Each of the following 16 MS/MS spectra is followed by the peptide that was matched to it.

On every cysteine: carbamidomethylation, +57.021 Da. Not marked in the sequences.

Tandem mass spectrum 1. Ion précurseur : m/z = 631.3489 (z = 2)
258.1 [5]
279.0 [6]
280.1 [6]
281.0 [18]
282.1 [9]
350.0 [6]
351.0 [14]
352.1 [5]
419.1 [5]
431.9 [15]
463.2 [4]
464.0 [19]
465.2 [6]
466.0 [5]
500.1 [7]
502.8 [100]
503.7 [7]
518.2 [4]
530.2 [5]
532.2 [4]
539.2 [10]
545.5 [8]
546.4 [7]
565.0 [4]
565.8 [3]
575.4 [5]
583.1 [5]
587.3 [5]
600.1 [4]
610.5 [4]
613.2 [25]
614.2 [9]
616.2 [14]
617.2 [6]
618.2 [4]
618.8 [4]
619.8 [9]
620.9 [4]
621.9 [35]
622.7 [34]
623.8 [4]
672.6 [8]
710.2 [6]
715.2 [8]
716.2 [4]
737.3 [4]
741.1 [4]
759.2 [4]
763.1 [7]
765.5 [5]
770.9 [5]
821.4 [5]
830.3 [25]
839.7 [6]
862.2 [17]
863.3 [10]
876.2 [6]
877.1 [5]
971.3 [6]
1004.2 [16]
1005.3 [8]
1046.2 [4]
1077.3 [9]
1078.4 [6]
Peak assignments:
502.8  y4
616.2  y5
715.2  y6
862.2  y7
431.9  y7++
1077.3  y10
539.2  y10++
759.2  b8
281.0  b4-H2O
971.3  b10-NH3
621.9  precursor-H2O++
503.7  y4 iso1
617.2  y5 iso1
716.2  y6 iso1
863.3  y7 iso1
1078.4  y10 iso1
ID: IAGGTFVLDNVR - probable
Elemental formula: C56H92N16O17
Bonds covered: 5 of 11
Source protein: Aldose 1-epimerase (KP509_35G044900, A0A8T2QEY3)
Neutral mass: 1260.683 Da

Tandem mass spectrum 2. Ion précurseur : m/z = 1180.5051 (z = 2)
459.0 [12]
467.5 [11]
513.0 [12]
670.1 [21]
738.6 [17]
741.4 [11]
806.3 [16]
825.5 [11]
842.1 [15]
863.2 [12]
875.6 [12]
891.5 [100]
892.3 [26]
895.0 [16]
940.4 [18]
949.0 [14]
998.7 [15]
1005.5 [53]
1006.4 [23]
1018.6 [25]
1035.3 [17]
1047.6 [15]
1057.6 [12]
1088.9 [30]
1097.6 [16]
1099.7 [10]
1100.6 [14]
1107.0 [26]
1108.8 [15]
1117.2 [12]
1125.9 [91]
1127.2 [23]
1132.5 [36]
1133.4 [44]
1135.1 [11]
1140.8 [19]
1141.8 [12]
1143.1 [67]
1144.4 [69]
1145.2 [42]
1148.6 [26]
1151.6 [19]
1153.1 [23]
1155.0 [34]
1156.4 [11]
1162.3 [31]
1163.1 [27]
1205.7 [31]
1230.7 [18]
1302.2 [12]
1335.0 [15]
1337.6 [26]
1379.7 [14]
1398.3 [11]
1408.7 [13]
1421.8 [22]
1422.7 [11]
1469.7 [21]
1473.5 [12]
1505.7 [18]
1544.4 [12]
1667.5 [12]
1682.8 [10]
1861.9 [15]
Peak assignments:
891.5  y8
1005.5  y9
1205.7  y11
1421.8  y13
825.5  y15++
1469.7  b13
1100.6  y10-H2O
806.3  b7-H2O
1337.6  b12-H2O
892.3  y8 iso1
1006.4  y9 iso1
1422.7  y13 iso1
ID: TSYDEDLDSESLNPGEQGFEK - probable
Elemental formula: C99H146N24O43
Bonds covered: 5 of 20
Source protein: Phosphotransferase (KP509_28G052900, A0A8T2RC88)
Neutral mass: 2358.996 Da

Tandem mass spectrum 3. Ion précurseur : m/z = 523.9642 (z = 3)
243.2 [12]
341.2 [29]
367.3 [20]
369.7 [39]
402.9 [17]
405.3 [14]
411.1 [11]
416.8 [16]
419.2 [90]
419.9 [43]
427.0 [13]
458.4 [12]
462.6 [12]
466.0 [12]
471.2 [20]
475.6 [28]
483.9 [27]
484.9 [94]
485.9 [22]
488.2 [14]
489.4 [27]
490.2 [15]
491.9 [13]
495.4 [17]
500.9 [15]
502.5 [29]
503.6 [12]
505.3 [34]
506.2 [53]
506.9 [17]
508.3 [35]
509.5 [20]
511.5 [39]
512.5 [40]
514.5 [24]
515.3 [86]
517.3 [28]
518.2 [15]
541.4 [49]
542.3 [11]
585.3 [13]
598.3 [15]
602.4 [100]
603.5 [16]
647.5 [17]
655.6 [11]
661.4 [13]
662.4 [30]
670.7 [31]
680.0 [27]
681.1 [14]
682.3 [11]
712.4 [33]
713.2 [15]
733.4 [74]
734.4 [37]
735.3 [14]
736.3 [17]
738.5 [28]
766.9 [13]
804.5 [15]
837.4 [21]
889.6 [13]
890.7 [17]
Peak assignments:
489.4  y4
602.4  y5
733.4  y6
416.8  y7++
889.6  y8
736.3  y14++
341.2  b7++
738.5  b8
369.7  b8++
837.4  b9
419.2  b9++
484.9  b10++
541.4  b11++
598.3  b12++
712.4  b14++
243.2  y2-NH3
585.3  y5-NH3
603.5  y5 iso1
734.4  y6 iso1
ID: VRPATGVGVMLNDLK - confident
Elemental formula: C68H120N20O20S
Bonds covered: 8 of 14
Source protein: S-(hydroxymethyl)glutathione dehydrogenase (KP509_09G017100, A0A8T2U4W2)
Neutral mass: 1568.871 Da

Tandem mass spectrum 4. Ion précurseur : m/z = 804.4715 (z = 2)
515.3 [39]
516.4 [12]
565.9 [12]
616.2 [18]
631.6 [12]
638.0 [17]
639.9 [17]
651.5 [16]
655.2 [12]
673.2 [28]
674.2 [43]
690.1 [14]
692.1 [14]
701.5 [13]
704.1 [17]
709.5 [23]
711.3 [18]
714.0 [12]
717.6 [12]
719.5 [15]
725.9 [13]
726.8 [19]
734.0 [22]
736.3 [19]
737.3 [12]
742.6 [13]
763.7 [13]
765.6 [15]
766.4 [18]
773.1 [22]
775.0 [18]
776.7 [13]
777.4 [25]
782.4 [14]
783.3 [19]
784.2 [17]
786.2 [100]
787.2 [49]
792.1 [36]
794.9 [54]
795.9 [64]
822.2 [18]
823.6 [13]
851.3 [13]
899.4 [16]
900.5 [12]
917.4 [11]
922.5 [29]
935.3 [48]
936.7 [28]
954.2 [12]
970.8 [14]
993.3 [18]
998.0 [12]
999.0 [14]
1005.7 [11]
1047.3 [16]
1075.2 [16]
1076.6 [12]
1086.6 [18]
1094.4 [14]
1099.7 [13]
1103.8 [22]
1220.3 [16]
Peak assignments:
515.3  y5
616.2  y6
673.2  y7
786.2  y8
899.4  y9
822.2  b8
935.3  b9
655.2  y7-H2O
692.1  b7-NH3
917.4  b9-H2O
516.4  y5 iso1
787.2  y8 iso1
900.5  y9 iso1
ID: GPVVDQIIIGTPGTIK - probable
Elemental formula: C73H126N18O22
Bonds covered: 5 of 15
Source protein: RNA helicase (KP509_37G051700, A0A8T2Q957)
Neutral mass: 1606.928 Da

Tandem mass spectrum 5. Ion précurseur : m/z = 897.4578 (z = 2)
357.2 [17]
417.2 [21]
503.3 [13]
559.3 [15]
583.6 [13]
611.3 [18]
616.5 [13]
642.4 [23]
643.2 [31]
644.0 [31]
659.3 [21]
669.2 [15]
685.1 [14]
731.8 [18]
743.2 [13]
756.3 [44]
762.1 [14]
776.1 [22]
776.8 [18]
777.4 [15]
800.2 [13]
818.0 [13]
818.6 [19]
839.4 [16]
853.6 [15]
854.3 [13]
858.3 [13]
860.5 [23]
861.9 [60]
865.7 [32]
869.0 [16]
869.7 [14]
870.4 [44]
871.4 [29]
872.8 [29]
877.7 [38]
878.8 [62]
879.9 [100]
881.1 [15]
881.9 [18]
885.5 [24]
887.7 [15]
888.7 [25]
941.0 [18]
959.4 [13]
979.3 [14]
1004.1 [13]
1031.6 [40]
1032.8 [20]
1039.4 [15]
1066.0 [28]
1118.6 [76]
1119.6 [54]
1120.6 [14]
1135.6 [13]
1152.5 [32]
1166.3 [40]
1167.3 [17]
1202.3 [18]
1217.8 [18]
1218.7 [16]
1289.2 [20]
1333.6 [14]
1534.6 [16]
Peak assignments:
357.2  y3
642.4  y6
756.3  y7
1031.6  y9
1118.6  y10
1152.5  b10
559.3  b5-H2O
659.3  b6-NH3
1135.6  b10-NH3
888.7  precursor-H2O++
1119.6  y10 iso1
ID: YALNDVSFQNPSTPLK - probable
Elemental formula: C81H124N20O26
Bonds covered: 5 of 15
Source protein: Monocopper oxidase-like protein SKU5 (KP509_02G106600, A0A8T2VHH8)
Neutral mass: 1792.901 Da

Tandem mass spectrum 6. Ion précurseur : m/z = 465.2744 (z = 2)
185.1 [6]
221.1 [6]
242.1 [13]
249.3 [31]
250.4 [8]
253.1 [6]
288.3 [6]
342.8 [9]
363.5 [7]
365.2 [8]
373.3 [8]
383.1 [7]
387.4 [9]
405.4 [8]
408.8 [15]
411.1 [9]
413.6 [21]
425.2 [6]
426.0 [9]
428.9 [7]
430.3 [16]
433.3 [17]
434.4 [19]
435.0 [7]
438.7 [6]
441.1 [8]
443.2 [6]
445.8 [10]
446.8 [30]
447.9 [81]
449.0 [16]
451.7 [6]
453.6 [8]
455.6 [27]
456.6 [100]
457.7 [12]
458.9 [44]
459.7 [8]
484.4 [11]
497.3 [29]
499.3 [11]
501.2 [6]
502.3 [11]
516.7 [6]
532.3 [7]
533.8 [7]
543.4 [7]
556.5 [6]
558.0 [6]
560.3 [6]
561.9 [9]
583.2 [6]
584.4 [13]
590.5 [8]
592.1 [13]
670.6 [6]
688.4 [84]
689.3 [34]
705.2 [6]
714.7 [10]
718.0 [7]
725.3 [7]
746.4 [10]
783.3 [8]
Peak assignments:
288.3  y2
387.4  y3
502.3  y4
688.4  y6
408.8  y7++
242.1  b2
543.4  b5
484.4  y4-H2O
456.6  precursor-H2O++
689.3  y6 iso1
ID: LKGEDVLR - probable
Elemental formula: C40H72N12O13
Bonds covered: 5 of 7
Source protein: Uncharacterized protein (KP509_38G046400, A0A8T2Q3I6)
Neutral mass: 928.534 Da

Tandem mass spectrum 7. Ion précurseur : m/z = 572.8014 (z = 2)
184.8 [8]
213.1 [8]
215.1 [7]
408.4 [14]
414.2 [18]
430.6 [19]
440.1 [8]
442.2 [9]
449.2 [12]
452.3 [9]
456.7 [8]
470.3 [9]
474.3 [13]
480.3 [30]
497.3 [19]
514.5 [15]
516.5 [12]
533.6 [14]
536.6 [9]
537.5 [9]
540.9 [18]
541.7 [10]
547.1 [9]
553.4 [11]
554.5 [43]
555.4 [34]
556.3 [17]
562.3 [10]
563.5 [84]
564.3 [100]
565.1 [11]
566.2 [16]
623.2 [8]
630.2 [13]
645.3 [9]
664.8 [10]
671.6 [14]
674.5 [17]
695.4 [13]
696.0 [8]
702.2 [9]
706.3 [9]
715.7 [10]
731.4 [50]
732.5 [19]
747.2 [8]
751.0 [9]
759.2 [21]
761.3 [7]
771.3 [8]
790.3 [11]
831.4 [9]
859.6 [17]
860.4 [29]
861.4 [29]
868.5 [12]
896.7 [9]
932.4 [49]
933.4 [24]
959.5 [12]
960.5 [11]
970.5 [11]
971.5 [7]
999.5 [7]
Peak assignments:
474.3  y4
674.5  y6
731.4  y7
859.6  y8
414.2  b4
970.5  b10
564.3  precursor-H2O++
732.5  y7 iso1
971.5  b10 iso1
ID: ADVQGSLEAVR - confident
Elemental formula: C47H81N15O18
Bonds covered: 5 of 10
Source protein: Translation initiation factor IF-2, chloroplastic (KP509_23G059100, A0A8T2S2Y1)
Neutral mass: 1143.588 Da

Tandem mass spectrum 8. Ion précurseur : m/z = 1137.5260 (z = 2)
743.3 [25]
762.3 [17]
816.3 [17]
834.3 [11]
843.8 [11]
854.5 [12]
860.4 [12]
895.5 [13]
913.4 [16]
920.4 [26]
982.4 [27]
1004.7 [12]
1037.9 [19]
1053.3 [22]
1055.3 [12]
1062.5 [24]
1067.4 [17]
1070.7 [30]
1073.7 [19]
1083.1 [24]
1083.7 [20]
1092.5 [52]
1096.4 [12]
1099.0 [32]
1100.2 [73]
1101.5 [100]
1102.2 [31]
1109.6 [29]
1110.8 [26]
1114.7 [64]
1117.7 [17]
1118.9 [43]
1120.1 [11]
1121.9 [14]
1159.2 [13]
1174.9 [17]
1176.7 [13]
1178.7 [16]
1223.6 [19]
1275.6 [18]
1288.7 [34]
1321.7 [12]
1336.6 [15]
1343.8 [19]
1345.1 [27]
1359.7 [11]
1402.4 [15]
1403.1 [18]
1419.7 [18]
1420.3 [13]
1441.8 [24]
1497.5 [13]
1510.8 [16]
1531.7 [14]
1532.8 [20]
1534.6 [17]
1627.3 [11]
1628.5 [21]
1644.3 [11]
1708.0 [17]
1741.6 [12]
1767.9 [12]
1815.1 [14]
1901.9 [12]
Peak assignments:
762.3  y7
1176.7  y11
1275.6  y12
1531.7  y14
743.3  b7
1099.0  b10
1441.8  b13
854.5  b8-NH3
982.4  b9-NH3
ID: VQAEESVQQVDEVANNVSNSQ - probable
Elemental formula: C91H148N28O40
Bonds covered: 5 of 20
Source protein: Sec-independent protein translocase protein TATB, chloroplastic (KP509_39G008300, A0A8T2PY27)
Neutral mass: 2273.037 Da

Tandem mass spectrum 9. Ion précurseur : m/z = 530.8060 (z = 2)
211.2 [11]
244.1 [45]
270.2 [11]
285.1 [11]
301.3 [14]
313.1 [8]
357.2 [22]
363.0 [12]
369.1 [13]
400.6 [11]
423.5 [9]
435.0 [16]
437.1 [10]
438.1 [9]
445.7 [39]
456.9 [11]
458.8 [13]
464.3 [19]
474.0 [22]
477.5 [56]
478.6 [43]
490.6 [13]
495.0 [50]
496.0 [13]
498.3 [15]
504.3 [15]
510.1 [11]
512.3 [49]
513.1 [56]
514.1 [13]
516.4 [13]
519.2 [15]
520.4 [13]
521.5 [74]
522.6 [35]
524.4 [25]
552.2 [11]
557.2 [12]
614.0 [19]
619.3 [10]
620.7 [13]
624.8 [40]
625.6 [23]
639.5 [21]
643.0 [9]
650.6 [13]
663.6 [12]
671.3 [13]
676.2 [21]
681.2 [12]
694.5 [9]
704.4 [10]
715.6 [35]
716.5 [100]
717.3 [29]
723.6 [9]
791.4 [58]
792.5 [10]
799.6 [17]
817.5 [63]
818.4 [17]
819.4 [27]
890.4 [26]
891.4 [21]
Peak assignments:
244.1  y2
357.2  y3
504.3  y4
791.4  y7
890.4  y8
445.7  y8++
270.2  b3
557.2  b6
704.4  b7
817.5  b8
521.5  precursor-H2O++
792.5  y7 iso1
818.4  b8 iso1
ID: GIVDTAFIPK - confident
Elemental formula: C50H81N11O14
Bonds covered: 5 of 9
Source protein: Biotin carboxylase (KP509_06G084300, A0A8T2UIJ3)
Neutral mass: 1059.597 Da

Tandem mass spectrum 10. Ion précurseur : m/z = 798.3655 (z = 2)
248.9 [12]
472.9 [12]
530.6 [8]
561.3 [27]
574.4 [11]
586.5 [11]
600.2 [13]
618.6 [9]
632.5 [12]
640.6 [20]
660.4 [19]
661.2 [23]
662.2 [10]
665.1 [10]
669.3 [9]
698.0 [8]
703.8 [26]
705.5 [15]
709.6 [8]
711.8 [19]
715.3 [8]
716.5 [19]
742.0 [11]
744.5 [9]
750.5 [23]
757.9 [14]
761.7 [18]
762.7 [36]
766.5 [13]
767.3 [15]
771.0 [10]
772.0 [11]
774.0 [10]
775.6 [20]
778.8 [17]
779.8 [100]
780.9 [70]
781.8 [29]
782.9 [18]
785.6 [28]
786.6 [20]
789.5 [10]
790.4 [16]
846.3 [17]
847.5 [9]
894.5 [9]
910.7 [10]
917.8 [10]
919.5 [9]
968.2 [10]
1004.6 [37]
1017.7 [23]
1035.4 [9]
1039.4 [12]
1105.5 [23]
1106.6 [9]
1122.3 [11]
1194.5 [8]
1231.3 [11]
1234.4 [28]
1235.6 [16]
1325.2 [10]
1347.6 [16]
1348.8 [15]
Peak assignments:
561.3  y4
660.4  y5
775.6  y6
846.3  y7
1004.6  y9
1105.5  y10
1234.4  y11
1347.6  y12
248.9  b2
750.5  b7
1035.4  b10
574.4  b5-H2O
661.2  b6-H2O
789.5  precursor-H2O++
662.2  b6-H2O iso1
1106.6  y10 iso1
1348.8  y12 iso1
ID: M[Oxidation]TLETSAADVQEER - confident
Elemental formula: C63H106N18O28S
Bonds covered: 8 of 13
Source protein: MBD domain-containing protein (KP509_14G023800, A0A8T2T6B2)
Neutral mass: 1594.716 Da

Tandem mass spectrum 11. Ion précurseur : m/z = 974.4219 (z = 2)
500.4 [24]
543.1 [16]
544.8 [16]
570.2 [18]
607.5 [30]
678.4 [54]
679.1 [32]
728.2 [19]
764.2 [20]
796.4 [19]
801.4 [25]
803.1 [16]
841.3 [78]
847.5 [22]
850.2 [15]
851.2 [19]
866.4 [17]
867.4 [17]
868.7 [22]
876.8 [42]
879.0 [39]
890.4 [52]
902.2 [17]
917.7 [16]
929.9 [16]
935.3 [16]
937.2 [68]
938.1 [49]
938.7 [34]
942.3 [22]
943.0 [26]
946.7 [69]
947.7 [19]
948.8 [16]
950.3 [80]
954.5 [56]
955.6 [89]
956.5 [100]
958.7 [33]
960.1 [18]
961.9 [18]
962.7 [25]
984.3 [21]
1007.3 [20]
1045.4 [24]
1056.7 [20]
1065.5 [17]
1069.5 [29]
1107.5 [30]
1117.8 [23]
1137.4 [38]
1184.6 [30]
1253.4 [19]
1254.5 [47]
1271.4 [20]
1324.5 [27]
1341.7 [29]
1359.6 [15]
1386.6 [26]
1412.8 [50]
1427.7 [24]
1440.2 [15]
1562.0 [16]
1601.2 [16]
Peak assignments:
607.5  y5
678.4  y6
841.3  y7
954.5  y8
1069.5  y9
1184.6  y10
1271.4  y11
1386.6  y12
764.2  b7
1107.5  b10
1341.7  b12
1324.5  b12-NH3
ID: VANNYDSDDIYAGDIM[Oxidation]R - confident
Elemental formula: C81H122N22O32S
Bonds covered: 8 of 16
Source protein: LysM domain-containing protein (KP509_05G015500, A0A8T2UNM1)
Neutral mass: 1946.829 Da

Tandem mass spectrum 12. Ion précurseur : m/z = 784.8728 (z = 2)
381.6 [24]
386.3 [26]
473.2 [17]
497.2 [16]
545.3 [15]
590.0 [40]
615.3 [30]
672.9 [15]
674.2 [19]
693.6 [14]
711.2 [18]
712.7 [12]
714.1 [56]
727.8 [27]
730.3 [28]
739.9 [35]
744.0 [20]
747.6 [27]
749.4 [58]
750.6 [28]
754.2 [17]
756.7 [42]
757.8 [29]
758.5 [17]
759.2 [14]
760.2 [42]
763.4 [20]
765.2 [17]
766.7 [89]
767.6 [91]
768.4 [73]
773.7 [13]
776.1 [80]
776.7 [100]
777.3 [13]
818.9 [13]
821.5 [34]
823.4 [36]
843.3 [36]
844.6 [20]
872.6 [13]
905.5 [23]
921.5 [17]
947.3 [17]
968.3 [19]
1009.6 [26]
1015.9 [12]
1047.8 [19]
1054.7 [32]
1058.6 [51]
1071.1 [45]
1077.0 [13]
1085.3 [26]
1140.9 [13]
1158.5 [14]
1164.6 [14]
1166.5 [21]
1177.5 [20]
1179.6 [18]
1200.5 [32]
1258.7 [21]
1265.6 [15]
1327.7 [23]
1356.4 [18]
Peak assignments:
473.2  y5
921.5  y9
1164.6  y11
1327.7  y12
749.4  y7 or b6
776.1  precursor-H2O++
776.7  precursor-NH3++
ID: QLYNETAEM[Oxidation]LGGAR - probable
Elemental formula: C65H105N19O24S
Bonds covered: 4 of 13
Source protein: Sec16 Sec23-binding domain-containing protein (KP509_02G027200, A0A8T2V440)
Neutral mass: 1567.731 Da

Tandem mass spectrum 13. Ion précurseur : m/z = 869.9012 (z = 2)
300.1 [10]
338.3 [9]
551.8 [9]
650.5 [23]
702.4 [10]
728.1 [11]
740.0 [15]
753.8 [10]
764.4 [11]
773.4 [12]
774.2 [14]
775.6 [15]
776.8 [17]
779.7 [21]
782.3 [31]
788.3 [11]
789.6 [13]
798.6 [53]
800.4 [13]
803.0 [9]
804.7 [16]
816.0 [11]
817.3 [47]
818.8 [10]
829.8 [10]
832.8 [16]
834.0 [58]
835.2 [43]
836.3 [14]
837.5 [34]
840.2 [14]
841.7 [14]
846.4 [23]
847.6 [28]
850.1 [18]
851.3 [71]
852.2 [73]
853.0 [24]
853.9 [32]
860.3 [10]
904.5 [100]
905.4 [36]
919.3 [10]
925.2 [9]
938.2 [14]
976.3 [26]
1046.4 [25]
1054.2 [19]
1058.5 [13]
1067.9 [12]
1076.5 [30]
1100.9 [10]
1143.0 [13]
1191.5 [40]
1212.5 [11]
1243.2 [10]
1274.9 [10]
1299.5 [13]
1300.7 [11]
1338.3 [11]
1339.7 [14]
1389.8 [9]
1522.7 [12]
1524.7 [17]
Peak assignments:
904.5  y8
1076.5  y10
1191.5  y11
1524.7  y14
764.4  b7
702.4  y6-H2O
1058.5  y10-H2O
817.3  b8-H2O
905.4  y8 iso1
ID: TLDAFDTAPSNMQEAK - probable
Elemental formula: C73H115N19O28S
Bonds covered: 5 of 15
Source protein: Uncharacterized protein (KP509_34G055000, A0A8T2QK62)
Neutral mass: 1737.788 Da

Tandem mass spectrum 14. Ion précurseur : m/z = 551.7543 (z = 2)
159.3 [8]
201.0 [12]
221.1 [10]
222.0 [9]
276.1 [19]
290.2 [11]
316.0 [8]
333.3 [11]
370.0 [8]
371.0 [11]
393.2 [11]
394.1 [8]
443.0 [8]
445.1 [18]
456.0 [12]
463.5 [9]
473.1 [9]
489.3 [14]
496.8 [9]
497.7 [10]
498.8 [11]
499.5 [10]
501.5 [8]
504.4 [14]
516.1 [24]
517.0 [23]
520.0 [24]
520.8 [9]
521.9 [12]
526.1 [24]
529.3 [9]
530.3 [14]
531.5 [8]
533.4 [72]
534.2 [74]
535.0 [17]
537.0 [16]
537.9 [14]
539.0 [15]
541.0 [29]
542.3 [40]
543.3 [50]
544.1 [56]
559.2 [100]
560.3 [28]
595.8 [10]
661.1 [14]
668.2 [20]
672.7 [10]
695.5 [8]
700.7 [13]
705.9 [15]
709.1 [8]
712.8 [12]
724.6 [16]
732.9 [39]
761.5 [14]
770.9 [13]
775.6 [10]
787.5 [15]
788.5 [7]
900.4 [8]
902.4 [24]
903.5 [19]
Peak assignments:
276.1  y2
559.2  y5
902.4  y8
201.0  b2
316.0  b3
544.1  b5
445.1  y4-NH3
526.1  b5-H2O
560.3  y5 iso1
ID: AEDDLPGETR - confident
Elemental formula: C44H71N13O20
Bonds covered: 4 of 9
Source protein: RCK N-terminal domain-containing protein (KP509_31G038300, A0A8T2QZ52)
Neutral mass: 1101.494 Da

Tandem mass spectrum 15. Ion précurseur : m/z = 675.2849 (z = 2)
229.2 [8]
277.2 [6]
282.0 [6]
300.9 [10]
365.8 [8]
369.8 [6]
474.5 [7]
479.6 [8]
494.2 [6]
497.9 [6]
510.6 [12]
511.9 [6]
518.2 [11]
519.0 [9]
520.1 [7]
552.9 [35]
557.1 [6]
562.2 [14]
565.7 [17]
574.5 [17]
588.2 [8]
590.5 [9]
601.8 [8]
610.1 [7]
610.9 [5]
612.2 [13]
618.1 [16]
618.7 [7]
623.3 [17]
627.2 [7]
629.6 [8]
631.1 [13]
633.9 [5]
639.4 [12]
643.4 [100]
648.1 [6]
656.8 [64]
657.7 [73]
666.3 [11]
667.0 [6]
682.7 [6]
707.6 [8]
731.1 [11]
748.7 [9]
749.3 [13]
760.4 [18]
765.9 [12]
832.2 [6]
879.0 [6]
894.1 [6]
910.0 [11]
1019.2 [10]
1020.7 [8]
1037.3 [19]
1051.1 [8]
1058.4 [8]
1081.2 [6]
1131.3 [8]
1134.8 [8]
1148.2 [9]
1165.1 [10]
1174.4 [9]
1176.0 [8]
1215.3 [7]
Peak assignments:
518.2  y4
1037.3  y8
588.2  b5
832.2  b7
666.3  precursor-H2O++
ID: SPQQM[Oxidation]EDDLDR - probable
Elemental formula: C52H84N16O24S
Bonds covered: 3 of 10
Source protein: ATP-dependent Clp protease proteolytic subunit (KP509_32G040700, A0A8T2QSP6)
Neutral mass: 1348.555 Da

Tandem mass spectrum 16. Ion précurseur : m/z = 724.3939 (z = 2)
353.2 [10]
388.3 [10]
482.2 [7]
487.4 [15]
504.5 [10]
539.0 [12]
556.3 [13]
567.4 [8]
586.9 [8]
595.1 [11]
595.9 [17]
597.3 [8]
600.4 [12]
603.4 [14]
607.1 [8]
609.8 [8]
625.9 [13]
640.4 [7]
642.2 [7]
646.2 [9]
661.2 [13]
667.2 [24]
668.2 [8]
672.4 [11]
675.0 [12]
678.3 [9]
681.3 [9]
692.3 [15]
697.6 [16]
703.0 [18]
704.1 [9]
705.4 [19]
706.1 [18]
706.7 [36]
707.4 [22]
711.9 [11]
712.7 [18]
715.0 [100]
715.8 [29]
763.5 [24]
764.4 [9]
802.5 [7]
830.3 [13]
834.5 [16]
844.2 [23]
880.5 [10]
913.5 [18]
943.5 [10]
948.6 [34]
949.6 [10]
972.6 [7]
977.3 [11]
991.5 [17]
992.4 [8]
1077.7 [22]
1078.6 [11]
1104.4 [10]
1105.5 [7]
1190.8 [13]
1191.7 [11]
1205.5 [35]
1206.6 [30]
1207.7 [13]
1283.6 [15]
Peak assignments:
388.3  y4
487.4  y5
600.4  y6
763.5  y7
834.5  y8
948.6  y9
1077.7  y10
1190.8  y11
595.9  y11++
353.2  b3-H2O
482.2  b4-H2O
597.3  b5-NH3
667.2  b6-H2O
830.3  b7-H2O
943.5  b8-H2O
715.0  precursor-H2O++
668.2  b6-H2O iso1
764.4  y7 iso1
949.6  y9 iso1
1078.6  y10 iso1
1191.7  y11 iso1
ID: EQLENAYLVAGIK - confident
Elemental formula: C65H106N16O21
Bonds covered: 8 of 12
Source protein: Large ribosomal subunit protein uL10c (KP509_20G078900, A0A8T2SID9)
Neutral mass: 1446.773 Da

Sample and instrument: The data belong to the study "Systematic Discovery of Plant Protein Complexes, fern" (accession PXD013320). Organism: Ceratopteris richardii. Proteolytic enzyme: trypsin. For these measurements the instrument was Orbitrap Fusion. MS2 resolution: low (0.5 m/z tolerance).